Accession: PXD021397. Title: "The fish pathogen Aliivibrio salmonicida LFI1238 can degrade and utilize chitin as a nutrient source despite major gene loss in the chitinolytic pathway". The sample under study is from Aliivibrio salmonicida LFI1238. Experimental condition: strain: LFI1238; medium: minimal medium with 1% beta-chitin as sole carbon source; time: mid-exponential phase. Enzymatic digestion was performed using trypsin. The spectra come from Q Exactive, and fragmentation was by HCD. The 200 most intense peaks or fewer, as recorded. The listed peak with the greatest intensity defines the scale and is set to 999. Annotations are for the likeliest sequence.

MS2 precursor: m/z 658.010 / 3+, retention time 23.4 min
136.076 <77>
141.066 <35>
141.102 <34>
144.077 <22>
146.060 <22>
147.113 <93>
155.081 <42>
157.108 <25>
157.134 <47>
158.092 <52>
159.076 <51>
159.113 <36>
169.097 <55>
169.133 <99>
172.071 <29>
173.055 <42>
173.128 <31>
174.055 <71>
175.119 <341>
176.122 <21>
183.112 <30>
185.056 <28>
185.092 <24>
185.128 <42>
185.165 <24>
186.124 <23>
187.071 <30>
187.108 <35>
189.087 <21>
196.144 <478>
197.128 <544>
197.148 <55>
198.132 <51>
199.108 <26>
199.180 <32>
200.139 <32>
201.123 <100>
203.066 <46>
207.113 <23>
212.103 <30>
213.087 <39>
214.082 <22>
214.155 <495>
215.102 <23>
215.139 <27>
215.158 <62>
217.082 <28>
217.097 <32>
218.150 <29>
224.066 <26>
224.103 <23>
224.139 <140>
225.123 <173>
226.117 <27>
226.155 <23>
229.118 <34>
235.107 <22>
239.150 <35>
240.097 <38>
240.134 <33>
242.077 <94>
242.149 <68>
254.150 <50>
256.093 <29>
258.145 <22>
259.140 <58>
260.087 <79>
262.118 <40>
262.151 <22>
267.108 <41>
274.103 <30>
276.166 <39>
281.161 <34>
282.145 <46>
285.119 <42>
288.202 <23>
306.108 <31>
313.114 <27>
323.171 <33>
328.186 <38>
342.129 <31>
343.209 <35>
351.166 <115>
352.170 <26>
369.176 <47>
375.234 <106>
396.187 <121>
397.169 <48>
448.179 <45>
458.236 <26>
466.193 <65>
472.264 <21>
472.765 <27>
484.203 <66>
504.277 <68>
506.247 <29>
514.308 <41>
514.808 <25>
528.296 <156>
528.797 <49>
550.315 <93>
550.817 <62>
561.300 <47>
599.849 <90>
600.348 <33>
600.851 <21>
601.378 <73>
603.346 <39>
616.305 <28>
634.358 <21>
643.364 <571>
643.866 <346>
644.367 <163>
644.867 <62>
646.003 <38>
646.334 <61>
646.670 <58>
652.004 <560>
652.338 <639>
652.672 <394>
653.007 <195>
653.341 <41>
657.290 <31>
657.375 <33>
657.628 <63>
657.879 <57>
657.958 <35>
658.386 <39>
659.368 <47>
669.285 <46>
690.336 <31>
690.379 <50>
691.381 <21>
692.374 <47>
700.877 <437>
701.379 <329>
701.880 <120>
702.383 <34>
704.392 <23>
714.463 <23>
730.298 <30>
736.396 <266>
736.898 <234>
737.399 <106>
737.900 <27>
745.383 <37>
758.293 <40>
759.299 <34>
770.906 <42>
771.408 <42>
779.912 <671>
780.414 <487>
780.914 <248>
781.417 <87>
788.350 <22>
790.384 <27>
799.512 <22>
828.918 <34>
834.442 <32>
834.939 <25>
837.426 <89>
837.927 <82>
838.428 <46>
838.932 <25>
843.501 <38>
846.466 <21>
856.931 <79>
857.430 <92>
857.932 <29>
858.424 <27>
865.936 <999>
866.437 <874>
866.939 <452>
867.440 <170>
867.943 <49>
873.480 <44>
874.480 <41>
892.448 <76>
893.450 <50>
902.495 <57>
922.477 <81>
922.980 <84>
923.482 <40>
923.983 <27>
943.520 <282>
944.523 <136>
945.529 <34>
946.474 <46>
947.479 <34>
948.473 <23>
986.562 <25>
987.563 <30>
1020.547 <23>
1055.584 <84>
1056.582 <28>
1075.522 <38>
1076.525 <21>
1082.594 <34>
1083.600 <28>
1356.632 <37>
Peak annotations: internal SA-H2O 141.066, internal PG 155.081, y1-H2O 157.108, y1-NH3 158.092, internal SA 159.076, internal SV-CO 159.113, internal SV-H2O 169.097, internal GD 173.055, internal VT-CO 173.128, y1 175.119, y1 iso1 176.122, internal VT-H2O 183.112, internal DS-H2O 185.056, internal AD 187.071, internal SV 187.108, internal VT 201.123, internal DS 203.066, a2 214.155, a2 iso1 215.158, b2-H2O 224.139, b2-NH3 225.123, internal VE 229.118, internal GDS-H2O 242.077, b2 242.149, internal PGV 254.150, internal DSA-H2O 256.093, y2-NH3 259.140, internal GDS 260.087, internal DSA 274.103, y2 276.166, b3-H2O 281.161, b3-NH3 282.145, internal VEV 328.186, internal SVR 343.209, y3 375.234, b4-H2O 396.187, b4-NH3 397.169, internal DSVR 458.236, y9(2+) 472.264, b5-NH3 484.203, y4 504.277, b10-H2O(2+) 506.247, y10(2+) 550.315, y10(2+) iso1 550.817, y11(2+) 599.849, y11(2+) iso1 600.348, y11(2+) iso2 600.851, y5 603.346, y12-H2O(2+) 634.358, y12(2+) 643.364, y12(2+) iso1 643.866, y12(2+) iso2 644.367, y12(2+) iso3 644.867, precursor-H2O(3+) 652.004, precursor-H2O(3+) iso1 652.338, precursor-H2O(3+) iso2 652.672, precursor-H2O(3+) iso3 653.007, b7-H2O 669.285, y6 690.379, y6 iso1 691.381, y13(2+) 700.877, y13(2+) iso1 701.379, y13(2+) iso2 701.880, y13(2+) iso3 702.383, y14(2+) 736.396, y14(2+) iso1 736.898, y14(2+) iso2 737.399, y14(2+) iso3 737.900, y15-H2O(2+) 770.906, y15-H2O(2+) iso1 771.408, y15(2+) 779.912, y15(2+) iso1 780.414, y15(2+) iso2 780.914, y15(2+) iso3 781.417, b16-H2O(2+) 790.384, y16-NH3(2+) 828.918, y16(2+) 837.426, y16(2+) iso1 837.927, y16(2+) iso2 838.428, y16(2+) iso3 838.932, y8 846.466, y17-H2O(2+) 856.931, y17-NH3(2+) 857.430, y17-NH3(2+) iso1 857.932, y17(2+) 865.936, y17(2+) iso1 866.437, y17(2+) iso2 866.939, y17(2+) iso3 867.440, y18(2+) 922.477, y18(2+) iso1 922.980, y18(2+) iso2 923.482, y18(2+) iso3 923.983, y9 943.520, y9 iso1 944.523, y9 iso2 945.529, y10-NH3 1082.594, y10-NH3 iso1 1083.600
Peptide: QIGDSADSVRPGVSVEVTR (99%)
Monoisotopic mass: 1971.0021 Da
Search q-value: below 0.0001
From protein: Aldehyde dehydrogenase (VSAL_I0877, B6EHY3)
Location: 126-144
Precursor neutral mass: 1971.008 Da
Order not shown by the fragments: G12-V13